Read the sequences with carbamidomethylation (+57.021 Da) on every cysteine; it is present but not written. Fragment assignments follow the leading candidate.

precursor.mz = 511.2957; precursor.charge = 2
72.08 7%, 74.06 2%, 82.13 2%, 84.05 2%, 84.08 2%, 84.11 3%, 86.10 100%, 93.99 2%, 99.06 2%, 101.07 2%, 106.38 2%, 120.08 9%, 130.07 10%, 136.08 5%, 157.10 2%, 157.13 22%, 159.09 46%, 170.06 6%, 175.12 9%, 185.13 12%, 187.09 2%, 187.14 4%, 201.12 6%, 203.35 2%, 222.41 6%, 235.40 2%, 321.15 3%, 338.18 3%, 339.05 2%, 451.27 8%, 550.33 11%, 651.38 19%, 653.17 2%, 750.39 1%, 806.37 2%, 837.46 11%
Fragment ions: 175.12 y1 +R, 338.18 y2 +Y, 451.27 y3 +L, 550.33 y4 +V, 651.38 y5 +T, 837.46 y6 +W, 185.13 b2 +IA, 321.15 y2-17, 157.13 a2, 201.12 TV internal, 72.08 immonium V, 74.06 immonium T, 86.10 immonium L/I, 136.08 immonium Y, 159.09 immonium W
Suggested sequence: IAWTVLYR, 99%
Mods: none
Chemical formula: C50H76N12O11
Calculated monoisotopic mass: 1020.5757 Da
Precursor mass error: +1.2 ppm
Share of listed intensity explained: 81%
Bond coverage: 6 of 7
Protein match: Large ribosomal subunit protein eL24-related N-terminal domain-containing protein (SMACR_02879, A0A8S8ZWC4)
Residues: 49-56

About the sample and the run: The sample derives from Sordaria macrospora. Conditions of this sample: material: mycelium, biotin affinity-enriched proteins; medium: Biomalt maize medium. Proteins were digested with trypsin. The instrument was Q Exactive HF. Note that fragments of known charge are reported as if singly charged.